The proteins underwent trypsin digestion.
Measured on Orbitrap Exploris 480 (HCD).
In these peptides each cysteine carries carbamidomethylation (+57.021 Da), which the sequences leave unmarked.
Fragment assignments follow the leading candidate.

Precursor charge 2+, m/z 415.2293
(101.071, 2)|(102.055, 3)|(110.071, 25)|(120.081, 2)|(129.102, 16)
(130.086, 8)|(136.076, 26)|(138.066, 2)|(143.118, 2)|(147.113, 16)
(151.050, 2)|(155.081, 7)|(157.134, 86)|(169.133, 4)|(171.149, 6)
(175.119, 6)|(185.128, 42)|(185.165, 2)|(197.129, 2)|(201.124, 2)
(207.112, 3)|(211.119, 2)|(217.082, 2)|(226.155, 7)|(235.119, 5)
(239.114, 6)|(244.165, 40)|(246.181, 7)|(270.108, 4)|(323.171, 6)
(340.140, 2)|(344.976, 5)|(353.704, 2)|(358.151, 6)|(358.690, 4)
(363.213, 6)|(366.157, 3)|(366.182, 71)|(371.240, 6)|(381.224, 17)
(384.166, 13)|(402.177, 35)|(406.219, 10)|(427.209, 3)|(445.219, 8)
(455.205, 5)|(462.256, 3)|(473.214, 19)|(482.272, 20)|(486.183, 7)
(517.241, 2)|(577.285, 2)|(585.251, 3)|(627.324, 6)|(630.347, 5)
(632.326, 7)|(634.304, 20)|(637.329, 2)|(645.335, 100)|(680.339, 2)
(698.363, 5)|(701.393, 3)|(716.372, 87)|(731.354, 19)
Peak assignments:
147.113	y1 +K
244.165	y2 +P
381.224	y3 +H
482.272	y4 +T
645.335	y5 +Y
323.171	y5++
716.372	y6 +A
358.690	y6++
185.128	b2 +LA
129.102	y1-H2O
130.086	y1-NH3
226.155	y2-H2O
363.213	y3-H2O
627.324	y5-H2O
698.363	y6-H2O
157.134	a2
211.119	int TH-CO
235.119	int HP
239.114	int TH
384.166	int YTH-H2O
402.177	int YTH
473.214	int AYTH
110.071	H immonium
136.076	Y immonium
Rank 1: LAYTHPK
Confidence: highly likely
Runners-up: none found
Modifications: none
Molecular formula: C39H60N10O10
Theoretical neutral mass: 828.4494 Da
Matched intensity: 70%
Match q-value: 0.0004
Protein's organism: Streptomyces albidoflavus
Order not fixed by the main ion series: none
Another precursor seems to contribute: VPGDSEVK/2 at m/z 415.72, with b2 197.129, y2 246.181, y4 462.256, y5 577.285, b6 585.251, y6 634.304, y7 731.354